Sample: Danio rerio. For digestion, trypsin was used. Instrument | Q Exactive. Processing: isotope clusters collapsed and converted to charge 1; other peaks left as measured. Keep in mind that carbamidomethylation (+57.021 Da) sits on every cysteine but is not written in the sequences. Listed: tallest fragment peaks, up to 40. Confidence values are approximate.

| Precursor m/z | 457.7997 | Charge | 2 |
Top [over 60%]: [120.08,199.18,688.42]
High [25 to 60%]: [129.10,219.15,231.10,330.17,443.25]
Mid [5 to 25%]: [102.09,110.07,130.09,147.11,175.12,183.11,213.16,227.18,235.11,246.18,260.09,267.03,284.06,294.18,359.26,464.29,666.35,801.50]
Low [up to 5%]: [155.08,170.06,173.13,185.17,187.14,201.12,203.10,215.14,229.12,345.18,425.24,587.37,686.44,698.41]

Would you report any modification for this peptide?
None to report.

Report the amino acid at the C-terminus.
K, lysine.

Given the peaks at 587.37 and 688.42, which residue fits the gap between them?
The gap comes to 101.05. The residue that fits is threonine (T), residue mass 101.05.

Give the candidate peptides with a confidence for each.
LITEVLVK (prob. 0.99)

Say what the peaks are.
129.10 -> y1-H2O, 130.09 -> y1-NH3, 147.11 -> y1, 185.17 -> VL-CO internal, 187.14 -> IT-CO internal, 199.18 -> a2, 201.12 -> EV-CO internal, 203.10 -> TE-CO internal, 213.16 -> VL internal, 215.14 -> IT internal, 227.18 -> b2, 229.12 -> EV internal, 231.10 -> TE internal, 246.18 -> y2, 330.17 -> TEV internal, 359.26 -> y3, 443.25 -> ITEV internal, 587.37 -> y5, 688.42 -> y6, 801.50 -> y7

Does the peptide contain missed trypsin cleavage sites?
There are none.

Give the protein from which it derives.
Myoglobin (mb, Q6VN46), residues 102 to 109.

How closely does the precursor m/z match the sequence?
m/z (calc) = 457.7997; error = 0.0 ppm.

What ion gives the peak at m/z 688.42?
It is y6 at m/z 688.42: the last 6 residues (TEVLVK), charge 1+.